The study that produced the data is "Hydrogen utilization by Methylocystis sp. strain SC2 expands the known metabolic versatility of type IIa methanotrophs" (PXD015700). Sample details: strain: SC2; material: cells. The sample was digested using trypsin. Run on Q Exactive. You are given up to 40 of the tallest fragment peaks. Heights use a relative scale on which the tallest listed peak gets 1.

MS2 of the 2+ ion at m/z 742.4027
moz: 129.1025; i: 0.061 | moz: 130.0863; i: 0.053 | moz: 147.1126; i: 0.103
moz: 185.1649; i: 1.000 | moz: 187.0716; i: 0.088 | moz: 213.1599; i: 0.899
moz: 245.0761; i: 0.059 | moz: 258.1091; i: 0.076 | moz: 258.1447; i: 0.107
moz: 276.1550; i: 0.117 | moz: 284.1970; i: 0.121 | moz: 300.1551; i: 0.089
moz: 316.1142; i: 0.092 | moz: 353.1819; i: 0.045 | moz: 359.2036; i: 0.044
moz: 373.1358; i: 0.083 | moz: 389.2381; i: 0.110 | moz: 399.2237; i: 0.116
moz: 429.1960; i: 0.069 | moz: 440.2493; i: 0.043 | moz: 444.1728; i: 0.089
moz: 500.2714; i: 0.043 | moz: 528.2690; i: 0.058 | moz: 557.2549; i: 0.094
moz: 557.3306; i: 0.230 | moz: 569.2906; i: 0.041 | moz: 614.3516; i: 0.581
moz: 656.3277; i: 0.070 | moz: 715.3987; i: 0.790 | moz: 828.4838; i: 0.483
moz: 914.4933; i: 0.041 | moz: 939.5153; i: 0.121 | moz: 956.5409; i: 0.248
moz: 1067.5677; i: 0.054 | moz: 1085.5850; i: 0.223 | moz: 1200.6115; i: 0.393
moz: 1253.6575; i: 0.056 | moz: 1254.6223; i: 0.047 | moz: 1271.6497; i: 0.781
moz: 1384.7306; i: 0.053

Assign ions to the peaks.
147.1126 [y1] | 276.1550 [y2] | 389.2381 [y3] | 557.3306 [y5] | 614.3516 [y6] | 715.3987 [y7] | 828.4838 [y8] | 956.5409 [y9] | 1085.5850 [y10] | 1200.6115 [y11] | 1271.6497 [y12] | 1384.7306 [y13] | 213.1599 [b2] | 284.1970 [b3] | 399.2237 [b4] | 528.2690 [b5] | 656.3277 [b6] | 129.1025 [y1-H2O] | 130.0863 [y1-NH3] | 258.1447 [y2-H2O] | 939.5153 [y9-NH3] | 1067.5677 [y10-H2O] | 1254.6223 [y12-NH3] | 185.1649 [a2] | 500.2714 [a5] | 187.0716 [internal AD] | 245.0761 [internal DE] | 258.1091 [internal EQ] | 300.1551 [internal LAD] | 316.1142 [internal ADE] | 373.1358 [internal DEQ] | 429.1960 [internal LADE] | 444.1728 [internal ADEQ]

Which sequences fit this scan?
VLADEQLTGPALEK
P(correct): 99%